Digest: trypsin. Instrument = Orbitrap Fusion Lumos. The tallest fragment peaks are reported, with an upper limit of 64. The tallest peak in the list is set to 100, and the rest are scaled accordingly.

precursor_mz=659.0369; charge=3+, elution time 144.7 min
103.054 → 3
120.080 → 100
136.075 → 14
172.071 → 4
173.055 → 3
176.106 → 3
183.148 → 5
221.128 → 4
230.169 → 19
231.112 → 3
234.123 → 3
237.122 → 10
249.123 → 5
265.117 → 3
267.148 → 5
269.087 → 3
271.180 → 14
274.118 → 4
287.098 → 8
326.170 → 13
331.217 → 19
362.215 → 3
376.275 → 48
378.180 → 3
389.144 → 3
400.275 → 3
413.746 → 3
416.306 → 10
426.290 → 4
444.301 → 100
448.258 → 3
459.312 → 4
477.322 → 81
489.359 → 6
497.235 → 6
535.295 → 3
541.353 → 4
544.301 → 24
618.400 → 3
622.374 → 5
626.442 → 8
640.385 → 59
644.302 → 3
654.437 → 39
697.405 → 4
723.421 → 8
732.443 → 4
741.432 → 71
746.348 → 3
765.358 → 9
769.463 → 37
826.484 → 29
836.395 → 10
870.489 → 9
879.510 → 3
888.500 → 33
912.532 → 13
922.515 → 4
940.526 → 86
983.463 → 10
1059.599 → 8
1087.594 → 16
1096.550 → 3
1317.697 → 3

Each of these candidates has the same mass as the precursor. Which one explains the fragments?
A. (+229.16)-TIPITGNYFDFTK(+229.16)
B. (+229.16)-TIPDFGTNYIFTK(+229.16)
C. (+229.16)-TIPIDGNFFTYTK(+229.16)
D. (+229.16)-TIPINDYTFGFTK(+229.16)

The peptide is (+229.16)-TIPIDGNFFTYTK(+229.16) (C). The number of matched b and y ions is 6 for A, 5 for B, 13 for C and 6 for D.

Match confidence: high, 99%
Ions assigned:
immonium F: 120.080
immonium Y: 136.075
GN internal: 172.071
DG internal: 173.055
FT-CO internal: 221.128
whole tag: 230.169
FT-H2O internal: 231.112
TY-CO internal: 237.122
FT internal: 249.123
TY internal: 265.117
DGN internal: 287.098
PID internal: 326.170
b1: 331.217
y4-H2O++: 362.215
y1: 376.275
a2: 416.306
b2-H2O: 426.290
b2: 444.301
y2-H2O: 459.312
y2: 477.322
PIDGN internal: 497.235
b3: 541.353
y3-H2O: 622.374
a4: 626.442
y3: 640.385
PIDGNF internal: 644.302
b4: 654.437
y4-H2O: 723.421
y4: 741.432
b5: 769.463
b6: 826.484
y5-H2O: 870.489
y5: 888.500
a7: 912.532
b7-H2O: 922.515
b7: 940.526
a8: 1059.599
b8: 1087.594
b10-H2O: 1317.697